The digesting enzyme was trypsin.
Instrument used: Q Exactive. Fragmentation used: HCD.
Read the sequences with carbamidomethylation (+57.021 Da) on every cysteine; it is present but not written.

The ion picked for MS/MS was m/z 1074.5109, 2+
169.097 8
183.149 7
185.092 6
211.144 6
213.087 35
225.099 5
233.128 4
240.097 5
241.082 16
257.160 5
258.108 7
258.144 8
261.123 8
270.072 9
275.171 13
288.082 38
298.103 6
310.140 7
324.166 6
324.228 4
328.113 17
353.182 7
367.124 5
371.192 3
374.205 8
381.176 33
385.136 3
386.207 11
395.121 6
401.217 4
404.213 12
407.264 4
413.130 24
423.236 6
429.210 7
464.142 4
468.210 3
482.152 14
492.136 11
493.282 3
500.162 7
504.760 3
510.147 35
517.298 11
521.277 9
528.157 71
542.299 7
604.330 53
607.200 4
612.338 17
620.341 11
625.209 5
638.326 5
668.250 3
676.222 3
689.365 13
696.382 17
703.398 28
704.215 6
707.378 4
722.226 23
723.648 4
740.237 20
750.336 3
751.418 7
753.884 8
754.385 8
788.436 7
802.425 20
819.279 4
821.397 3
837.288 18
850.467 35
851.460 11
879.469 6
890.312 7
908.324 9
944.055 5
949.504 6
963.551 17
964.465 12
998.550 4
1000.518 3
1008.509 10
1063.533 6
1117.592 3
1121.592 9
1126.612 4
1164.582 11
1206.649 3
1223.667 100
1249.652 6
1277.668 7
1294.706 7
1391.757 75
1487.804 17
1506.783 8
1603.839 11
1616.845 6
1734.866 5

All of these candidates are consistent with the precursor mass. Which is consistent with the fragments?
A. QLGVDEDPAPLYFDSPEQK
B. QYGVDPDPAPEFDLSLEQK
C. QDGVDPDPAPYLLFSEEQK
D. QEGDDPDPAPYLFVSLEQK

D, i.e. QEGDDPDPAPYLFVSLEQK.

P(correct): 0.99
Annotation: [(275.171, "y2+"), (404.213, "y3+"), (517.298, "y4+"), (604.330, "y5+"), (703.398, "y6+"), (850.467, "y7+"), (963.551, "y8+"), (1126.612, "y9+"), (1223.667, "y10+"), (612.338, "y10++"), (1294.706, "y11+"), (1391.757, "y12+"), (696.382, "y12++"), (1506.783, "y13+"), (1603.839, "y14+"), (802.425, "y14++"), (258.108, "b2+"), (257.160, "y2-H2O+"), (258.144, "y2-NH3+"), (386.207, "y3-H2O+"), (1206.649, "y10-NH3+"), (1277.668, "y11-NH3+"), (240.097, "b2-H2O+"), (241.082, "b2-NH3+"), (298.103, "b3-NH3+"), (413.130, "b4-NH3+"), (528.157, "b5-NH3+"), (625.209, "b6-NH3+"), (740.237, "b7-NH3+"), (837.288, "b8-NH3+"), (908.324, "b9-NH3+"), (169.097, "int(PA)"), (185.092, "int(DP-CO)"), (213.087, "int(DP)"), (233.128, "int(PY-CO)"), (261.123, "int(PY)"), (288.082, "int(GDD)"), (310.140, "int(PDP)"), (328.113, "int(DDP)"), (353.182, "int(LEQ-H2O)"), (371.192, "int(LEQ)"), (374.205, "int(PYL)"), (381.176, "int(PDPA)"), (385.136, "int(GDDP)"), (429.210, "int(PAPY)"), (521.277, "int(PYLF)"), (542.299, "int(PAPYL)"), (620.341, "int(PYLFV)"), (689.365, "int(PAPYLF)"), (707.378, "int(PYLFVS)")]